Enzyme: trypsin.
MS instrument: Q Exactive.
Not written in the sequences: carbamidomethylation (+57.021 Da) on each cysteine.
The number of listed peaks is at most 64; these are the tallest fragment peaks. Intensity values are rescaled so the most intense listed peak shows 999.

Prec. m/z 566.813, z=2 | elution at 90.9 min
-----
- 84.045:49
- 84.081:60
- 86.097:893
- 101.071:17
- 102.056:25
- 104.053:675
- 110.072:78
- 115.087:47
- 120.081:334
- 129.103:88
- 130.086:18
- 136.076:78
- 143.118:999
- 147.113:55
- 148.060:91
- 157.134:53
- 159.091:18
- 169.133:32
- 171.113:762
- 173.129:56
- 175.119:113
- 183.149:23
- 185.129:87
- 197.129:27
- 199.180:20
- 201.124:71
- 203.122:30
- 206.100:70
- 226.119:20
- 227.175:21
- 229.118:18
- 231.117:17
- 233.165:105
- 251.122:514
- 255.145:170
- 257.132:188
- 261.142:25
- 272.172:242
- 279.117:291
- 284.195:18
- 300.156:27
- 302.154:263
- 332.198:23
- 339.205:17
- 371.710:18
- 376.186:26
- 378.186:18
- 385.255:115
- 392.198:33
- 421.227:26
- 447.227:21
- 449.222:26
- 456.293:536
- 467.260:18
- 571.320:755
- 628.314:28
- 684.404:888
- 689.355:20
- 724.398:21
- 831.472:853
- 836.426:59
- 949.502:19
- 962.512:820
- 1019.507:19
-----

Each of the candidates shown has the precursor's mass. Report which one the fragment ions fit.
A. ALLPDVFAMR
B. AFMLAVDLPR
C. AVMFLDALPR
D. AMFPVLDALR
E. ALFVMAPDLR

C fits best. Matching the b and y ions to the spectrum gives 2 for A, 3 for B, 11 for C, 1 for D and 4 for E.

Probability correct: 0.99
Peak assignments:
143.12,a(2)
86.10,immonium L/I
684.40,y(6)
831.47,y(7)
962.51,y(8)
171.11,b(2)
571.32,y(5)
104.05,immonium M
456.29,y(4)
251.12,int. MF-CO
120.08,immonium F
279.12,int. MF
302.15,b(3)
272.17,y(2)
255.15,y(2)-NH3
385.26,y(3)
175.12,y(1)
185.13,int. AL
201.12,int. LD-CO
157.13,int. AL-CO
392.20,int. MFL
203.12,int. VM-CO
300.16,int. LDA
449.22,b(4)
421.23,a(4)
376.19,int. FLD
447.23,int. FLDA
229.12,int. LD
378.19,int. VMF
231.12,int. VM